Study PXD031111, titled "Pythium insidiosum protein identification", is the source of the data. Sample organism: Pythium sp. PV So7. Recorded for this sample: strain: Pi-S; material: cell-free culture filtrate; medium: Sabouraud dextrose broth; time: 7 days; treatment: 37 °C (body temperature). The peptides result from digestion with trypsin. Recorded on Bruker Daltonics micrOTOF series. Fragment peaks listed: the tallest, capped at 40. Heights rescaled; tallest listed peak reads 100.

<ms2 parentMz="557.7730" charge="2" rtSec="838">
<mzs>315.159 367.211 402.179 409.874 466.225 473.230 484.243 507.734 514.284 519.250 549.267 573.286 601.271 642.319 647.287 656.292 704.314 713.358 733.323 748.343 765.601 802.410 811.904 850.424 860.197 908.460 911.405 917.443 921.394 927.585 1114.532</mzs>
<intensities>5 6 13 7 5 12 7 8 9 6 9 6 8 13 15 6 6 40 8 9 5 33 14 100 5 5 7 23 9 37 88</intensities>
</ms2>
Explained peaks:
642.32  y5
713.36  y6 +A
850.42  y7 +H
402.18  b3 +TYH
601.27  b5 +AQ
748.34  b6 +F
911.41  b7 +Y
549.27  precursor-NH3^2+
1114.53  precursor
Call: TYHAQFYGK, probability 99%
Error: +6.4 ppm | Explained intensity: 55% | Bond coverage: 6 of 8 | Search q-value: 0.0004 | From protein: glucan endo-1,3-beta-D-glucosidase (P43SY_012118, A0AAD5LTQ3)